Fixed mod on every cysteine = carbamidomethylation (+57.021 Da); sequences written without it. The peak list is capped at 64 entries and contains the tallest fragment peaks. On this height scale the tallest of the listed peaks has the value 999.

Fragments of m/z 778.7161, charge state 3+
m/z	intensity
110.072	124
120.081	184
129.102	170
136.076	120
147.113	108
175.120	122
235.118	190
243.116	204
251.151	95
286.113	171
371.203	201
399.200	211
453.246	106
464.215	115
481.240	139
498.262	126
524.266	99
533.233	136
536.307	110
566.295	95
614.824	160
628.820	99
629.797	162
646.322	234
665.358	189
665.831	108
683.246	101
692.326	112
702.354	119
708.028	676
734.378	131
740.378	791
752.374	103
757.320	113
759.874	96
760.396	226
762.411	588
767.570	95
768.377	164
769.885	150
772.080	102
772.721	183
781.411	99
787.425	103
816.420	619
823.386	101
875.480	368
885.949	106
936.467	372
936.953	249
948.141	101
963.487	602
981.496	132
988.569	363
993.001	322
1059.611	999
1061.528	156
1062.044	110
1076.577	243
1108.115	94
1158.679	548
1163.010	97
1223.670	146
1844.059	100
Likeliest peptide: DPHLTQMKCFLFGLLNEDR [0.99]
Mods: only the fixed ones | Formula: C103H160N28O30S2 | Precursor mass error: -1.4 ppm | Share of listed intensity explained: 41% | Observed mass: 2333.126 Da
Peak identities: y1 175.120, y4 533.233, y5 646.322, y7 816.420, y8 963.487, y9 1076.577, y14²⁺ 885.949, y15²⁺ 936.467, y16²⁺ 993.001, y17²⁺ 1061.528, y17³⁺ 708.028, y18³⁺ 740.378, b6 692.326, b7 823.386, b10²⁺ 629.797, b12²⁺ 759.874, y6-H2O²⁺ 371.203, p-H2O³⁺ 772.721, immonium H 110.072, immonium F 120.081

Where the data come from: Sample details: run type: standard. Dissociation method: HCD. The peptides are synthetic standards.